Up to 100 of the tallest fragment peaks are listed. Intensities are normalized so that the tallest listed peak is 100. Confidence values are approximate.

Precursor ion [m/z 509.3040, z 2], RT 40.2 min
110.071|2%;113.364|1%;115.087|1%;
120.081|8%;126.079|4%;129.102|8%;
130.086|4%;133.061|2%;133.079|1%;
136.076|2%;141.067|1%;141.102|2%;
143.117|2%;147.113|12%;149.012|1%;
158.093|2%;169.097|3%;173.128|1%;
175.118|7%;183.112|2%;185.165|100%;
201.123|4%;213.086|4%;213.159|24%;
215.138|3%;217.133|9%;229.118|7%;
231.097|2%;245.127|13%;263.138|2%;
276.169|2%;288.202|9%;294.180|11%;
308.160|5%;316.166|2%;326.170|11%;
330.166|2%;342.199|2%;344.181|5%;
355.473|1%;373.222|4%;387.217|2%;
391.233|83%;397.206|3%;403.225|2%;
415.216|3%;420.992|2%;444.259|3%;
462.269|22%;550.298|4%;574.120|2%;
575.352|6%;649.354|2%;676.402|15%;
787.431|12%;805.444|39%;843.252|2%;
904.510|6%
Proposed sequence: LVETLAPFK
Estimated confidence: confident, 99%
Modified residues: none
Elemental formula: C49H80N10O13
Precursor error: +2.8 ppm
Intensity explained: 88%
Backbone bonds with an ion: 8 of 8
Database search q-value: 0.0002
Residues whose order the peaks leave open: none
Interpreted peaks: y1 +K (147.113), y2 +F (294.180), y3 +P (391.233), y4 +A (462.269), y5 +L (575.352), y6 +T (676.402), y7 +E (805.444), y7(2+) (403.225), y8 +V (904.510), b2 +LV (213.159), b3 +E (342.199), y1-18 (129.102), y1-17 (130.086), y2-18 (276.169), y3-18 (373.222), y4-18 (444.259), y7-18 (787.431), a2 (185.165), int(AP-28) (141.102), int(AP) (169.097), int(VE-28) (201.123), int(ET-18) (213.086), int(TL) (215.138), int(PF-28) (217.133), int(VE) (229.118), int(ET) (231.097), int(PF) (245.127), int(APF) (316.166), int(ETL-18) (326.170), int(VET) (330.166), int(ETL) (344.181), int(ETLA) (415.216), Imm-F (120.081)

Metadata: Digest: trypsin. Data were collected with HCD fragmentation on Q Exactive.